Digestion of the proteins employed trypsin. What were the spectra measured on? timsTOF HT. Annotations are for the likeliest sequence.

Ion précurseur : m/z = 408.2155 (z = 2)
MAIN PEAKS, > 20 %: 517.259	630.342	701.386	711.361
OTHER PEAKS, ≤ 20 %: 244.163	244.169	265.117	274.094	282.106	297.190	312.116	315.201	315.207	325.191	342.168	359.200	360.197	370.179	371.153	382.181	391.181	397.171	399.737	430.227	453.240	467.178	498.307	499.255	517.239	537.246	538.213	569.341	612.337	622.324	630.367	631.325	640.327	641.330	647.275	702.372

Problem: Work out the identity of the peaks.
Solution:
| m/z | ion |
|---|---|
| 244.163 | y2 |
| 297.190 | y3-H2O |
| 315.201 | y3 |
| 371.153 | SN[Deamidated]AP internal |
| 430.227 | y4 |
| 517.259 | y5 |
| 612.337 | y6-H2O |
| 630.342 | y6 |
| 701.386 | y7 |

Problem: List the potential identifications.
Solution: NALSN[Deamidated]APK, probability 0.99

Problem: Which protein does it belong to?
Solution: T9SS C-terminal target domain-containing protein (D1632_11050, A0A3M7LD22), residues 58 to 65; number of other genes with the same peptide: 1.

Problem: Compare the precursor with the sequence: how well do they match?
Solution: Theoretical m/z = 408.2165, thus error = -2.5 ppm.

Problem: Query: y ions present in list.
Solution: y2, y3, y4, y5, y6 and y7.

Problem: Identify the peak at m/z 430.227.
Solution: For m/z 430.227, the assignment is y4: the last 4 residues (NAPK), charge 1+.